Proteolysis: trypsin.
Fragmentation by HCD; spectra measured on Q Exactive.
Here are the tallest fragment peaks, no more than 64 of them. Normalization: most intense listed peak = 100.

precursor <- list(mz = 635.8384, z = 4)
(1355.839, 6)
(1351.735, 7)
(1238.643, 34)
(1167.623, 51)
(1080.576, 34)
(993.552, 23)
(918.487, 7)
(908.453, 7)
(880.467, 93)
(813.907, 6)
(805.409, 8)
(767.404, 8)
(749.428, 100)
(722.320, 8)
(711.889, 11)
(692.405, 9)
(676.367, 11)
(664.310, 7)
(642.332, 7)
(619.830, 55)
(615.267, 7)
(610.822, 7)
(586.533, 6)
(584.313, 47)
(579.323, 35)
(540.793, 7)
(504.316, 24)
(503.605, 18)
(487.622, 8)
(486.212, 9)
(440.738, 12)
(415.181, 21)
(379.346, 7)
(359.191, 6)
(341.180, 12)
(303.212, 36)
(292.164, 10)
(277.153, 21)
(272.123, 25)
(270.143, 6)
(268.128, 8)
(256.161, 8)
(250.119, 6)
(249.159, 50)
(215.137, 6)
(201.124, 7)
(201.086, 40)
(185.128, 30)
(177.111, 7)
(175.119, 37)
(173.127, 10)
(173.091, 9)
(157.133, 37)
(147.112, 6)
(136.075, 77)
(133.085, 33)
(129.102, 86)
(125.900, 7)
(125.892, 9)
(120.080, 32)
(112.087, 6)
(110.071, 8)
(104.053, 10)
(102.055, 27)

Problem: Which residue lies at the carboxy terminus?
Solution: The residue is arginine (R).

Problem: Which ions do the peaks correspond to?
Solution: 102.055 Imm-E; 104.053 Imm-M; 112.087 Imm-R-NH3; 120.080 Imm-F; 136.075 Imm-Y; 157.133 internal AL-CO; 173.091 internal EA-CO; 173.127 internal SL-CO; 175.119 y1; 185.128 internal AL; 201.086 internal EA; 201.124 internal SL; 249.159 a2; 272.123 internal AEA; 277.153 b2; 292.164 internal YK; 303.212 y2; 359.191 internal LASS; 415.181 internal PSTE; 440.738 y7^2; 504.316 b4; 540.793 y9^2; 579.323 y4; 584.313 y10^2; 610.822 y11-H2O^2; 619.830 y11^2; 676.367 y12^2; 692.405 y5; 711.889 y13^2; 749.428 y6; 767.404 y14-H2O^2; 880.467 y7; 918.487 b8; 993.552 y8; 1080.576 y9; 1167.623 y10; 1238.643 y11; 1351.735 y12

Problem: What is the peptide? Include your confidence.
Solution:
1. IYKVPSTEAEALASSLMGLFEKR	0.99

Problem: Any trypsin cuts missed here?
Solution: The count is 2, after K3 and K22.

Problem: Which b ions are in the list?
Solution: b2, b4 and b8.